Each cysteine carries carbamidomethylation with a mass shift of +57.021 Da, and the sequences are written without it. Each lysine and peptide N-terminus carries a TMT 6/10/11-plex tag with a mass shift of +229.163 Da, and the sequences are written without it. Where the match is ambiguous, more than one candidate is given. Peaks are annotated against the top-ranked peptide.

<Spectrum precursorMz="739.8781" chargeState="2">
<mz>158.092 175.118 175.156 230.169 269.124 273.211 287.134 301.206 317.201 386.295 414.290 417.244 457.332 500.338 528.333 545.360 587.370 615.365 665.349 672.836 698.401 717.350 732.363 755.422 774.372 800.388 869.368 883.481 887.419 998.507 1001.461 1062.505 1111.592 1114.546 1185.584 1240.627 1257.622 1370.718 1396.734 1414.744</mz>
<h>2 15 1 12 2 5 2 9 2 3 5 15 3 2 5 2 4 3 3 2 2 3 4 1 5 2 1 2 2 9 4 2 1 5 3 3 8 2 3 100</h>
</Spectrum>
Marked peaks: 158.092 = y(1)-NH3; 175.118 = y(1); 230.169 = whole tag; 273.211 = a(1); 287.134 = y(2)-NH3; 301.206 = b(1); 386.295 = a(2); 414.290 = b(2); 417.244 = y(3); 500.338 = a(3); 528.333 = b(3); 587.370 = a(4); 615.365 = b(4); 698.401 = b(5)-CH4SO; 717.350 = y(6); 755.422 = b(6)-CH4SO; 800.388 = y(7)-CH4SO; 883.481 = b(7)-CH4SO; 887.419 = y(8)-CH4SO; 998.507 = b(8)-CH4SO; 1001.461 = y(9)-CH4SO; 1062.505 = b(8); 1111.592 = b(9)-CH4SO; 1114.546 = y(10)-CH4SO; 1240.627 = b(10)-CH4SO
Putative peptide: ALNSM[Oxidation]GQDLER
Confidence: firm
Modified residues: oxidation on M5; Chemical formula: C57[13C]4H104N17[15N]O22S; Theoretical neutral mass: 1477.7398 Da; Mass error: +1.3 ppm; Explained intensity: 46%; Bond coverage: 7 of 10; Observed mass: 1477.742 Da

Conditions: Species of origin: Nematostella vectensis. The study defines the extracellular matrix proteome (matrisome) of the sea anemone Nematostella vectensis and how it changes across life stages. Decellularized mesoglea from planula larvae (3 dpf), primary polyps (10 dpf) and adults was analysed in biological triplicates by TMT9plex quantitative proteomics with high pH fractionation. Protein digestion was performed with trypsin. Measured on Q Exactive.